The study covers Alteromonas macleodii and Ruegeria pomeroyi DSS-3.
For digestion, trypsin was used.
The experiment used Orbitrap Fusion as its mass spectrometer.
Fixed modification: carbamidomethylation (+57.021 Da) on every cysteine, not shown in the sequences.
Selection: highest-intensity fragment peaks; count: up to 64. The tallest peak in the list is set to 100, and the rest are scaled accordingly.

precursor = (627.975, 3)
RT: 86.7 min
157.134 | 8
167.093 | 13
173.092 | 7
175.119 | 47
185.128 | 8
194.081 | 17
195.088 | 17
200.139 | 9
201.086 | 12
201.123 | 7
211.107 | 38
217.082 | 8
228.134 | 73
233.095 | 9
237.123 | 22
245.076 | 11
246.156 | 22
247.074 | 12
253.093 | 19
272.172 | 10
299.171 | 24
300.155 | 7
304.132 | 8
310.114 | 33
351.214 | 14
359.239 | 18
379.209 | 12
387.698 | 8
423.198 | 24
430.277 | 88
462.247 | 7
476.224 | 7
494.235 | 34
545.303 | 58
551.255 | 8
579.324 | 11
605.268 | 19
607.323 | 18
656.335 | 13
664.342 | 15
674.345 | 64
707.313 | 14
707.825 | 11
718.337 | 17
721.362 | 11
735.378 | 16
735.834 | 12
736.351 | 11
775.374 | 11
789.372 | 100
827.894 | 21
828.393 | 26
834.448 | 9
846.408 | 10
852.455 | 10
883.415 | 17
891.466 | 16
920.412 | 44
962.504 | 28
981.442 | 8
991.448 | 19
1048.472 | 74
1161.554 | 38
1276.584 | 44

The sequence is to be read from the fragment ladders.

Given a precursor m/z of 627.975 and a charge of 3+, the neutral mass equals 1880.903 Da.

The y series goes from the C-terminus, and its starting value is water plus a proton (19.018):
y1 175.119: +156.101 = R
y2 246.156: +71.037 = A
y3 359.239: +113.083 = L/I
y4 430.277: +71.038 = A
y5 545.303: +115.026 = D
y6 674.345: +129.042 = E
y7 789.372: +115.027 = D
y8 920.412: +131.040 = M
y9 991.448: +71.036 = A
y10 1048.472: +57.024 = G
y11 1161.554: +113.082 = L/I
y12 1276.584: +115.030 = D
End of the y ladder to MH+: 605.33 = a gap of unknown composition

b ladder (N-terminus first), start = proton (1.007):
b2 228.134: +227.127 = a gap that fits A + R, or L/I + N, or Q + V (order open)
b3 299.171: +71.037 = A
b? 721.362: +422.191 = a gap of unknown composition
b? 834.448: +113.086 = L/I
b? 891.466: +57.018 = G
b? 962.504: +71.038 = A

The complement of y 1276.584 lies 307.16 from b 299.171: a gap of unknown composition

Combined: [227.127]A[307.16]DLGAMDEDALAR. These steps give only the mass of each gap. I and L are not distinguished.

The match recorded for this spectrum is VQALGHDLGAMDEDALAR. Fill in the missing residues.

Gap 227.127 -> VQ (227.127)
Gap 307.16 -> LGH (307.164)
Total: 1880.905 Da calculated, 1880.903 Da from the precursor.

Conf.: very strong, 99%
Labelled peaks: 157.134 is int AL-CO, 167.093 is int GH-CO, 175.119 is y1+, 185.128 is int AL, 195.088 is int GH, 200.139 is a2+, 211.107 is b2-NH3+, 217.082 is int DE-CO, 228.134 is b2+, 245.076 is int DE, 246.156 is y2+, 247.074 is int MD, 253.093 is int HD, 299.171 is b3+, 300.155 is int DAL, 310.114 is int GHD, 359.239 is y3+, 379.209 is int ALGH, 423.198 is int LGHD, 430.277 is y4+, 545.303 is y5+, 656.335 is y6-H2O+, 674.345 is y6+, 721.362 is b7+, 735.834 is y14++, 789.372 is y7+, 827.894 is y16++, 828.393 is y16++ isotope, 834.448 is b8+, 883.415 is y17-NH3++, 891.466 is b9+, 920.412 is y8+, 962.504 is b10+, 991.448 is y9+, 1048.472 is y10+, 1161.554 is y11+, 1276.584 is y12+